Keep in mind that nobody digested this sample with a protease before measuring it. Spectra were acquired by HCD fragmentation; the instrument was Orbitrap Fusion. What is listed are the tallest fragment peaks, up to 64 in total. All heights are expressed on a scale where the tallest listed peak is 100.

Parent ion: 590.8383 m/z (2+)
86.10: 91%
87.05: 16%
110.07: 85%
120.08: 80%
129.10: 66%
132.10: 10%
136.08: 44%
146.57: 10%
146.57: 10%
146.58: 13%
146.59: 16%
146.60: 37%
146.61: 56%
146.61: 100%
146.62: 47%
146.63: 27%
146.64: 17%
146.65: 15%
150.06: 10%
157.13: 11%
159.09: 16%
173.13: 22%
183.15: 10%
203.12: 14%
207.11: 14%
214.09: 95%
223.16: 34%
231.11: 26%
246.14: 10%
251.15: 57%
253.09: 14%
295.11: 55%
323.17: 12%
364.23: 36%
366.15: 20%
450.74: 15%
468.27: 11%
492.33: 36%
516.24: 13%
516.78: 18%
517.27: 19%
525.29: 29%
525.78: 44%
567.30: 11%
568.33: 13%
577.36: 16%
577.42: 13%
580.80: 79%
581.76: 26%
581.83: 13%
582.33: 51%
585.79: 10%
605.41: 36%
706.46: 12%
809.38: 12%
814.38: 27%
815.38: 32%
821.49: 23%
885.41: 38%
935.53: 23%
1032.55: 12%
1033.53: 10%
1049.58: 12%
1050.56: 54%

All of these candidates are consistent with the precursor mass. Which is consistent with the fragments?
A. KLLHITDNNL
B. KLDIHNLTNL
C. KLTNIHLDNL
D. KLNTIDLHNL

Choice A (KLLHITDNNL).

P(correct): 0.99
Ions assigned: 86.10 is immonium L/I | 87.05 is immonium N | 110.07 is immonium H | 132.10 is y1 | 246.14 is y2 | 364.23 is LLH internal | 468.27 is b8^2 | 492.33 is b4 | 516.78 is b9-17^2 | 525.29 is b9^2 | 577.42 is a5 | 581.83 is parent-18^2 | 582.33 is parent-17^2 | 605.41 is b5 | 706.46 is b6 | 809.38 is y7-17 | 821.49 is b7 | 935.53 is b8 | 1032.55 is b9-17 | 1049.58 is b9